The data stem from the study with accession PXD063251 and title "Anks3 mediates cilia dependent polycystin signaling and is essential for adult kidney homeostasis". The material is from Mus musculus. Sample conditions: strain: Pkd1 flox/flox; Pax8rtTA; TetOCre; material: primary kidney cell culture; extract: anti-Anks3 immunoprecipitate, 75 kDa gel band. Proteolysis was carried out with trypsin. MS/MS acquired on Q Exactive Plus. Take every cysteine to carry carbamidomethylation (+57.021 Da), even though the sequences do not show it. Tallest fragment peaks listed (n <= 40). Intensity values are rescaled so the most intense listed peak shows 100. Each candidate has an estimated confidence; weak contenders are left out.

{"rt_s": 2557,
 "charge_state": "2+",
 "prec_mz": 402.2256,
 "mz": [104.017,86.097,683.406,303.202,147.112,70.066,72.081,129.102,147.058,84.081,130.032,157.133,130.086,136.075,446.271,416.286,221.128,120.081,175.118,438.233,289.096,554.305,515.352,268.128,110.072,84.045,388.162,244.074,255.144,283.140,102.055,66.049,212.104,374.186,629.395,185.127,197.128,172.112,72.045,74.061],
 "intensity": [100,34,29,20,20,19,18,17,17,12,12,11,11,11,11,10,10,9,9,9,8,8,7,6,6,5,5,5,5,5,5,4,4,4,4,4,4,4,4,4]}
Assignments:
y1 147.112
y4 416.286
y5 515.352
b2 289.096
b3 388.162
y1-H2O 129.102
y1-NH3 130.086
immonium V 72.081
immonium Q-NH3 84.045
immonium K-NH3 84.081
immonium L/I 86.097
Proposed peptide: QCVVLGK
Posterior probability: 40%
Alternative assignments: QCVVIGK (40%)